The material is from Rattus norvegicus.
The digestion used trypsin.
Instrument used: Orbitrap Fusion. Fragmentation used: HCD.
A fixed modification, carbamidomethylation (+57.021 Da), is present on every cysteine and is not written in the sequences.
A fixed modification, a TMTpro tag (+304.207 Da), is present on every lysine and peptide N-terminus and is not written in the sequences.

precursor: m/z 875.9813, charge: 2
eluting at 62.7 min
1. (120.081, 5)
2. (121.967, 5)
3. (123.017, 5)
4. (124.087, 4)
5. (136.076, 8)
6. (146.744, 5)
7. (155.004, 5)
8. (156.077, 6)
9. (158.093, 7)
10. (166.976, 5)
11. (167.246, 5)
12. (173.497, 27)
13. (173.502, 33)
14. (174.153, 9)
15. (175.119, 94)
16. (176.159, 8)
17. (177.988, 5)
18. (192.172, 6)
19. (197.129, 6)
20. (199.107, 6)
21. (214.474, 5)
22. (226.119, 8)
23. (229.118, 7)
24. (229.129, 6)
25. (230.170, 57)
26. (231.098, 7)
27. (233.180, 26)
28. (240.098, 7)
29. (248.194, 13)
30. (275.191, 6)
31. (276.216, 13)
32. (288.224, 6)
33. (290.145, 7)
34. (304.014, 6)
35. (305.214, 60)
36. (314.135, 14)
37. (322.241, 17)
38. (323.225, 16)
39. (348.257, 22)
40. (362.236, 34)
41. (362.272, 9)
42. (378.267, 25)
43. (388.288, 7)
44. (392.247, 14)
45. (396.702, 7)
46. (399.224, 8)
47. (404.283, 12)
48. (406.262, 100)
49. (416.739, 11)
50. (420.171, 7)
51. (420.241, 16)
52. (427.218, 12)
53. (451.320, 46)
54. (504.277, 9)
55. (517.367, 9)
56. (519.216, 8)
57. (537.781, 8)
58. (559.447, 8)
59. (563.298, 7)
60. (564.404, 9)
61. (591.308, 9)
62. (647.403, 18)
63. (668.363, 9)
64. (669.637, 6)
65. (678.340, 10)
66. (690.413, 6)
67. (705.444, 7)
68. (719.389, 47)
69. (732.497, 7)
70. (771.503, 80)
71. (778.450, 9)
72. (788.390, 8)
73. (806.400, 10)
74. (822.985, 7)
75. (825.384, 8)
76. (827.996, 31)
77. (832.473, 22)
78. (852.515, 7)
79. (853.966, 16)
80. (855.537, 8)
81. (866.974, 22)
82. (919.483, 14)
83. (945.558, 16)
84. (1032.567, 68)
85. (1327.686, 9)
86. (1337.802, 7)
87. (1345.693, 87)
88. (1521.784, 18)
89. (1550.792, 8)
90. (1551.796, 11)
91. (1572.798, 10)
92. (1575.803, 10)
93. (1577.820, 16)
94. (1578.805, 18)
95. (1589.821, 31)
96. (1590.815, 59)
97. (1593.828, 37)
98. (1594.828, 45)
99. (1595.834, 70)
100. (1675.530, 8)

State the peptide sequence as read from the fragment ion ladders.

The precursor appears at m/z 875.9813 with charge 2+; its neutral mass is 1749.948 Da.

y ions read from the C-terminal end; the starting point is water plus a proton (19.018):
y1 175.119: +156.101 = R
y2 290.145: +115.026 = D
y4 504.277: +214.132 = possibly L/I + T (order not shown)
y5 591.308: +87.031 = S
y6 678.340: +87.032 = S
y7 806.400: +128.060 = Q
y8 919.483: +113.083 = L/I
y9 1032.567: +113.084 = L/I
y 1345.693: +313.126 = a gap, left open
Beyond the last y ion, up to the whole peptide (MH+): 405.26 = T with the terminal +304.21

b-ion series, N-terminus onward, starting at 1.007 (a proton):
b1 406.262: +405.255 = T with the terminal +304.21
b 719.389: +313.127 = a gap, left open
b 832.473: +113.084 = L/I
b 945.558: +113.085 = L/I

Together the steps give T(313.127 Da)LLQSS(214.132 Da)DR, with each open stretch written as its mass. I and L are not distinguished.

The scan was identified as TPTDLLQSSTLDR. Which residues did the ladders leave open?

PTD weighs 313.127, for the gap of 313.127.
TL weighs 214.132, for the gap of 214.132.
The peptide's calculated mass is 1749.943 Da.

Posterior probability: 99%
Assignments: 406.262 b1; 175.119 y1; 1345.693 y12; 1032.567 y9; 305.214 tag ion; 719.389 b4; 378.267 a1; 832.473 b5; 866.974 prec-H2O^2; 945.558 b6; 314.135 internal PTD; 919.483 y8; 427.218 internal PTDL; 678.340 y6; 806.400 y7; 668.363 internal PTDLLQ; 591.308 y5; 504.277 y4; 1327.686 y12-H2O; 788.390 y7-H2O; 158.093 y1-NH3; 290.145 y2